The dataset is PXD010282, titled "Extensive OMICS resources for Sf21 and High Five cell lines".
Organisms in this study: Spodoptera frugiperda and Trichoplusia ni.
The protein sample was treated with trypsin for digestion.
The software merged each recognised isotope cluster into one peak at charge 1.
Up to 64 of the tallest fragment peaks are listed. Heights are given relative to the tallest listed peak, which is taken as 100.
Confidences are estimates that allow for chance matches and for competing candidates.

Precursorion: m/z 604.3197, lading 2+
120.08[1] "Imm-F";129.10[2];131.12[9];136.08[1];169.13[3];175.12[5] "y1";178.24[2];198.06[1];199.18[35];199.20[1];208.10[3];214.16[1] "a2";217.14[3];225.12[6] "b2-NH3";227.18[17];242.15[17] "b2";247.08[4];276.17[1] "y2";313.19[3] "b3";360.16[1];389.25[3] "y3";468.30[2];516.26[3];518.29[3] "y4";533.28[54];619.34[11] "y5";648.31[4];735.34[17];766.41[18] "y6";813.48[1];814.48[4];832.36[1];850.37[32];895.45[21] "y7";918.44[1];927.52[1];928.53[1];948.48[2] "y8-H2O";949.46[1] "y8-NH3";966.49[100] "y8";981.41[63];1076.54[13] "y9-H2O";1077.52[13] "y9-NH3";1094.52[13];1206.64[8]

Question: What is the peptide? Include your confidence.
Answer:
#1 IQAEFTELTR	confident, 99%

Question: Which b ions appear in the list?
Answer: b2 and b3.

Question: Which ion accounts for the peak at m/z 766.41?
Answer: You are looking at y6 at m/z 766.41, which corresponds to the last 6 residues (FTELTR), charge 1+.

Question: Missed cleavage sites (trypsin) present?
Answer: Zero.

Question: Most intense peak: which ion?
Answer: m/z 966.49 = y8; the last 8 residues (AEFTELTR), charge 1+.